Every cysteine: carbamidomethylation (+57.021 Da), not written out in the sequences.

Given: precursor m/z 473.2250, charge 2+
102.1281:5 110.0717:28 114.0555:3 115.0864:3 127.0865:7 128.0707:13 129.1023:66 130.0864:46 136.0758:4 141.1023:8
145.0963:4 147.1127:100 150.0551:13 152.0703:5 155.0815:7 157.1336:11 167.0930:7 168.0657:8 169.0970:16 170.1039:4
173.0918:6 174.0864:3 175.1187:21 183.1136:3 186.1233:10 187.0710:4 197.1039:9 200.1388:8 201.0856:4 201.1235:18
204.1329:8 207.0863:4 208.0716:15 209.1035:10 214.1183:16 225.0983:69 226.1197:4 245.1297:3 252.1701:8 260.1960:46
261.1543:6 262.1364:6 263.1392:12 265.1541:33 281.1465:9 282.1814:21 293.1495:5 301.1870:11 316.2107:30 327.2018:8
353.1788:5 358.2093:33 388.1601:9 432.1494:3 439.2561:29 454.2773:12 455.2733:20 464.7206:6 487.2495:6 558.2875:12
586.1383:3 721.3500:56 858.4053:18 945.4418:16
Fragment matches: y1 +K at 147.1127; y2 +G at 204.1329; y3 +P at 301.1870; y4 +G at 358.2093; y5 +E at 487.2495; y6 +A at 558.2875; y7 +Y at 721.3500; y8 +H at 858.4053; b2 +SH at 225.0983; b3 +Y at 388.1601; y1-H2O at 129.1023; y1-NH3 at 130.0864; y2-H2O at 186.1233; b2-H2O at 207.0863; a2 at 197.1039; prec at 945.4418; internal GP-CO at 127.0865; internal GP at 155.0815; internal AE-CO at 173.0918; internal EG at 187.0710; internal AE at 201.0856; imm. H at 110.0717; imm. Y at 136.0758
Suggested sequence: SHYAEGPGK 0.99
Modified residues: none; Elemental formula: C41H60N12O14; Precursor mass error: +0.3 ppm; Intensity explained: 53%; Backbone bonds with an ion: 8 of 8; Protein: Cytochrome c oxidase subunit 7C, mitochondrial (cox7c, Q6PBP0); Position in protein: 17-25; Taxon: Danio rerio; Precursor neutral mass: 944.435 Da; Termini: one end was not made by the enzyme; Order not fixed by the main ion series: none

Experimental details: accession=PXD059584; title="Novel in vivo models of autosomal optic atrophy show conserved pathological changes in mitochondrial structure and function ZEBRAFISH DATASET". Sample organism: Danio rerio. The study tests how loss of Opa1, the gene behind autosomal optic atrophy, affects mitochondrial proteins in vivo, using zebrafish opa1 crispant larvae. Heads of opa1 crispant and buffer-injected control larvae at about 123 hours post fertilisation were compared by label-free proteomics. Conditions of this sample: material: larval heads. The enzyme used for digestion was trypsin. Analysis was carried out on Q Exactive. These are deconvoluted peaks, so an ion of higher charge, the precursor included, can appear at its 1+ m/z.